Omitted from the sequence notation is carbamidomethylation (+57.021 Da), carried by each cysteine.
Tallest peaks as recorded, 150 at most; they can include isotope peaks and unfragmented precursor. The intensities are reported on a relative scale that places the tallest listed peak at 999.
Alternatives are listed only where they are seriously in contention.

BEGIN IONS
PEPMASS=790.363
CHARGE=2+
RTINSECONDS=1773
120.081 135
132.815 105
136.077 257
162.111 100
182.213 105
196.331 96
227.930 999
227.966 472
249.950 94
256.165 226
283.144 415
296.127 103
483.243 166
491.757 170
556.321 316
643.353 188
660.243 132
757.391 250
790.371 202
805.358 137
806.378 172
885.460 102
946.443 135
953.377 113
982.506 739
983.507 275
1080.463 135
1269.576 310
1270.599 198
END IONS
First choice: FYGDDPQNSPNLGR, 90%
PTMs: none | Formula: C68H98N20O24 | Bonds covered: 6 of 13 | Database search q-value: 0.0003 | Neutral mass: 1578.711 Da | Residues the ladder does not order: F1-Y2, G3-D5, P10-R14
Interpreted peaks: F immonium 120.081, Y immonium 136.077, a2+ 283.144, y9-NH3++ 483.243, y9++ 491.757, y5+ 556.321, y6+ 643.353, y7+ 757.391, y8+ 885.460, y9+ 982.506, y9+ isotope 983.507, y12+ 1269.576

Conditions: The study covers Mus musculus and Heterocephalus glaber. Conditions of this sample: extract: in-gel tryptic digest. Protease: trypsin. Instrument used: Orbitrap Exploris 480. Fragmentation used: HCD.